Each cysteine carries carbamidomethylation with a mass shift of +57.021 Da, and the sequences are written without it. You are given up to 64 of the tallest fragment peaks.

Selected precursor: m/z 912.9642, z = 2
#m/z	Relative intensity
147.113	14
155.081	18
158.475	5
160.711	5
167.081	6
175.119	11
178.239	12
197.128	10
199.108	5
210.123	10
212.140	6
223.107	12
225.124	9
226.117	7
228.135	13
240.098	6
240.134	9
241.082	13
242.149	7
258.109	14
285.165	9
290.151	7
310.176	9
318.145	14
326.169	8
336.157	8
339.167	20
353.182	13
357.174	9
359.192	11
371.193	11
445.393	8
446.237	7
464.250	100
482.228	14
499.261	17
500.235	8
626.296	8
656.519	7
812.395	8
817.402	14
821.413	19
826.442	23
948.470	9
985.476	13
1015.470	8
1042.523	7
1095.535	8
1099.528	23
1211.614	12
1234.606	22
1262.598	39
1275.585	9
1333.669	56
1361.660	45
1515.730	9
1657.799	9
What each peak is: y1 (147.113), y2 (310.176), y4 (464.250), y9^2 (500.235), b3 (285.165), b5 (499.261), b8 (826.442), b10 (1042.523), b11 (1099.528), b12 (1262.598), b13 (1361.660), b15 (1515.730), y4-H2O (446.237), b5-NH3 (482.228), a12 (1234.606), a13 (1333.669), int(PGY) (318.145)
Best hit: AGRVDLVDESGYVPGYK, 0.99
Modifications: none | Matched intensity: 51% | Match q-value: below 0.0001 | Protein match: Tubulin polymerization-promoting protein (Tppp, Q7TQD2) | Residues: 189-205

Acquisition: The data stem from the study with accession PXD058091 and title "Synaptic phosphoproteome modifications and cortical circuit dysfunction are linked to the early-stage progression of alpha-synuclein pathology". Sample species: Mus musculus. The sample: strain: C57; material: sensorimotor cortex homogenate; treatment: alpha-synuclein preformed fibrils; time: 3 months post-injection; extract: phosphopeptide enrichment (PolyMAC). The enzyme used for digestion was trypsin. The measurements used Orbitrap Fusion Lumos as the mass spectrometer and HCD for fragmentation.